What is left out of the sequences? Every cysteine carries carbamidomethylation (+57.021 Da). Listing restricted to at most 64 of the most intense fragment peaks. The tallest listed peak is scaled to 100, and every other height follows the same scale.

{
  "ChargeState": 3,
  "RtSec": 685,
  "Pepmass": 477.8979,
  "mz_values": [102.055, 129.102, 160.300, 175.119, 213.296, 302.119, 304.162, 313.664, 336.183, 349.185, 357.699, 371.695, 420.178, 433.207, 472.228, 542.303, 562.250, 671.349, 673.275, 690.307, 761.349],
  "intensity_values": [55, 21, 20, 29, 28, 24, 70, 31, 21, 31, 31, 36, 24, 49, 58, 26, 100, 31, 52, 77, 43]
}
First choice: RKEQEAQEEER
Certainty: 99%
Close rivals: none in contention
Mods: none
Monoisotopic mass: 1430.6750 Da
Share of listed intensity explained: 76%
Observed mass: 1430.672 Da
Residues whose order the peaks leave open: R1-Q4
Peak annotations:
- 562.250: y4+
- 690.307: y5+
- 304.162: y2+
- 472.228: parent-NH3+++
- 102.055: imm E
- 673.275: y5-NH3+
- 433.207: y3+
- 761.349: y6+
- 371.695: b6++
- 671.349: b5+
- 175.119: y1+
- 542.303: b4+
- 336.183: b5++

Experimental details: Origin (species): Mus musculus. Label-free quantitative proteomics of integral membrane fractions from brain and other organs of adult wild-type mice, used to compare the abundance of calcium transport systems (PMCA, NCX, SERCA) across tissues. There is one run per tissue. The sample: genotype: wild type; material: kidney; extract: integral membrane fraction (carbonate-extracted); time: adult. Peptides were generated by digestion with trypsin.